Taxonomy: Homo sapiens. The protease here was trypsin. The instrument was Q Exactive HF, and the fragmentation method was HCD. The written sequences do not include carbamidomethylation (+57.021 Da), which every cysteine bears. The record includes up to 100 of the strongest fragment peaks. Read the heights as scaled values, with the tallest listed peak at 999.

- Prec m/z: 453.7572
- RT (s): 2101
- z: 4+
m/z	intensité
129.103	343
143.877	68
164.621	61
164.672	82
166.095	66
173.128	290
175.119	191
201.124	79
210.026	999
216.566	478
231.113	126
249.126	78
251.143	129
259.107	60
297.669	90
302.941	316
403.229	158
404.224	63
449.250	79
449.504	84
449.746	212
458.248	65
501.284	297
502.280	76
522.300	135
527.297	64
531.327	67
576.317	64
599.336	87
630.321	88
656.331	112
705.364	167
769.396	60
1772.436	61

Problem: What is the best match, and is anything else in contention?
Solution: QRLEELKQQQKLDR 0.99

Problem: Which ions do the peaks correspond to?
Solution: 175.119 y1 | 403.229 y3 | 449.250 parent-H2O++++ | 449.504 parent-NH3++++ | 449.746 y7-NH3++ | 458.248 y7++ | 522.300 y8++ | 527.297 b4 | 531.327 y4 | 656.331 b5

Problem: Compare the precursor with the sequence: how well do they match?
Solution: Calc. m/z 453.7576, error -0.9 ppm.